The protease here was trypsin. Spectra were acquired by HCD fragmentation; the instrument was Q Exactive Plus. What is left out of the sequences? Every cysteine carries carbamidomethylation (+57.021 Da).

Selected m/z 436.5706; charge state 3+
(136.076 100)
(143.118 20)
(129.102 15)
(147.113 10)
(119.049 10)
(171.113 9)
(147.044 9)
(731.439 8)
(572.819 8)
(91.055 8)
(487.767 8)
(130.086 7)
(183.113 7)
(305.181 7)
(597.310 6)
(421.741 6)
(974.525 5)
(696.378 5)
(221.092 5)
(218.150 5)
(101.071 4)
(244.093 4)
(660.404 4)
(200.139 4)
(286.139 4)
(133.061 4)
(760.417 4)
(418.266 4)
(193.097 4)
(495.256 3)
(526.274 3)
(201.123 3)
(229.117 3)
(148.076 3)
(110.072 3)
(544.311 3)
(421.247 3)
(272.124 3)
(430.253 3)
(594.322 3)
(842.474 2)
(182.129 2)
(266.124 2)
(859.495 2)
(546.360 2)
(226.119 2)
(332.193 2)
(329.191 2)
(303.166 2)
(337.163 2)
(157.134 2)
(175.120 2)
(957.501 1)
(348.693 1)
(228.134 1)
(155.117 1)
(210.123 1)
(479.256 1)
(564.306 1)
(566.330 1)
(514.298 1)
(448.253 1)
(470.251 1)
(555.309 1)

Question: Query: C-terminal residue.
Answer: Lysine [K].

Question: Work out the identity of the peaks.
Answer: 147.113 -> y1; 332.193 -> y3; 526.274 -> y5; 597.310 -> y6; 696.378 -> y7; 348.693 -> y7++; 228.134 -> b2; 129.102 -> y1-H2O; 130.086 -> y1-NH3; 210.123 -> b2-H2O; 495.256 -> b5-H2O; 594.322 -> b6-H2O; 101.071 -> a1; 200.139 -> a2; 110.072 -> immonium H

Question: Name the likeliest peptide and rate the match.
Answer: QVLDGVVAGHANK (prob. 85%)
Further peaks fit a co-eluting peptide: YGLDQANKLSAK [z=3] - 218.150 -> y2; 221.092 -> b2; 305.181 -> y3; 418.266 -> y4; 546.360 -> y5; 660.404 -> y6; 731.439 -> y7; 859.495 -> y8; 974.525 -> y9